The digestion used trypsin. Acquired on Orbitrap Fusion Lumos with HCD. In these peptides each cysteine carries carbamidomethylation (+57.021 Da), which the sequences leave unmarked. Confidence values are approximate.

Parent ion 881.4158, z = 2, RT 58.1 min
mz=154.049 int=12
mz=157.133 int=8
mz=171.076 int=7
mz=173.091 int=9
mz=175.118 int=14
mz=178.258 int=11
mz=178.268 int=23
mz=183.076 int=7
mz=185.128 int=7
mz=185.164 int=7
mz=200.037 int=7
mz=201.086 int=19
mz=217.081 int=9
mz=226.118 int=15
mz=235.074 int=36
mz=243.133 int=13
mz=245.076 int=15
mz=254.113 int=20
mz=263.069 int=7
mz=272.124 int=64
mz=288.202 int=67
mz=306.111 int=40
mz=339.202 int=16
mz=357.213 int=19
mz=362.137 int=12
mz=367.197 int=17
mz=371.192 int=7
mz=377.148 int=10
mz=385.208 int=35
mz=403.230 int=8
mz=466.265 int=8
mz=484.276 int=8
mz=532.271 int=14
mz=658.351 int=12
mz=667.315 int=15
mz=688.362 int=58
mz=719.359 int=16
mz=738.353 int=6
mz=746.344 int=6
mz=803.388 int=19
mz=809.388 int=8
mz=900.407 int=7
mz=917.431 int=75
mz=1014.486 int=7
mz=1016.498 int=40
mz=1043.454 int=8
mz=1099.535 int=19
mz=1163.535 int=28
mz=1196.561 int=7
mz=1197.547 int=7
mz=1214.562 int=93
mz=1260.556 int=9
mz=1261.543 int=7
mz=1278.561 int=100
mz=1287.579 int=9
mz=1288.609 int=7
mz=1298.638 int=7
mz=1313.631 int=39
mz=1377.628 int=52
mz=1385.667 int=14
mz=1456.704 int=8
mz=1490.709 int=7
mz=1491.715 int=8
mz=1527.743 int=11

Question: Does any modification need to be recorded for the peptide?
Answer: Yes. The peptide carries the following: oxidation on M7.

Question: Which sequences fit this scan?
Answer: EAALVDM(ox)VNDGVEDLR [almost certain]

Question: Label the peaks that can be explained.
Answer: y1 (175.12) | y2 (288.20) | y3 (403.23) | y4 (532.27) | y6 (688.36) | y7 (803.39) | y8 (917.43) | y9 (1016.50) | y10 (1163.54) | y11 (1278.56) | y12 (1377.63) | y13 (1490.71) | b2 (201.09) | b3 (272.12) | b4 (385.21) | b5 (484.28) | b7 (746.34) | y8-NH3 (900.41) | y10-CH4SO (1099.54) | y11-CH4SO (1214.56) | y11-H2O (1260.56) | y11-NH3 (1261.54) | y12-CH4SO (1313.63) | b2-H2O (183.08) | b3-H2O (254.11) | b4-H2O (367.20) | b5-H2O (466.27) | a2 (173.09) | a4 (357.21) | int AL-CO (157.13) | int AL (185.13) | int ED-CO (217.08) | int DM(ox)-CO (235.07) | int ED (245.08) | int DM(ox) (263.07) | int VDM(ox) (362.14) | y13 13C (1491.72)

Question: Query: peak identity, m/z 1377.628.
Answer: It is y12 at m/z 1377.628: the last 12 residues (VDMVNDGVEDLR), charge 1+.

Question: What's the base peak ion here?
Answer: The peak at m/z 1278.561 is y11: the last 11 residues (DMVNDGVEDLR), charge 1+.

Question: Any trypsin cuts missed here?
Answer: No missed cleavages.

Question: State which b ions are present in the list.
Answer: b2, b3, b4, b5 and b7.